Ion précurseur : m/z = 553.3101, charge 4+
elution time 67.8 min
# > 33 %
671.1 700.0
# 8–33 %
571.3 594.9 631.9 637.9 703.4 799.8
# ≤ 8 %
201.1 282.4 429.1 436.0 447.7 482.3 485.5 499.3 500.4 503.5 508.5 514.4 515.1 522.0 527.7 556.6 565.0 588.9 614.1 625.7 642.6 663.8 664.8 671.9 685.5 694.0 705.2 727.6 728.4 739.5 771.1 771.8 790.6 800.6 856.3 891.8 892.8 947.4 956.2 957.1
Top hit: LSVEALGSLGGDLKGKYYALR (confidence 0.99)
PTMs: none | Elemental formula: C100H164N26O30 | Calculated monoisotopic mass: 2209.2107 Da | Matched intensity: 68% | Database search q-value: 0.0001 | Protein match: Creatine kinase B-type (CKB, P05122) | Position in protein: 157-177 | Residues the ladder does not order: L1-V3, G11-R21
Peak annotations:
671.1 → y12++ or b14++
637.9 → y18+++
594.9 → y17+++
631.9 → y18-H2O+++
799.8 → y15++
571.3 → y16+++
891.8 → y17++
642.6 → y11++
485.5 → y13+++
514.4 → y14+++
727.6 → y13++
856.3 → y16++
447.7 → y12+++
771.1 → y14++

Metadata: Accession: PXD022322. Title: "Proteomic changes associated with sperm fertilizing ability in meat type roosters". Sample source (organism): Gallus gallus. Conditions of this sample: material: spermatozoa. Cleavage enzyme: trypsin. The instrument in this experiment was LTQ Orbitrap Velos. Fragment m/z values are accurate only to about 0.5.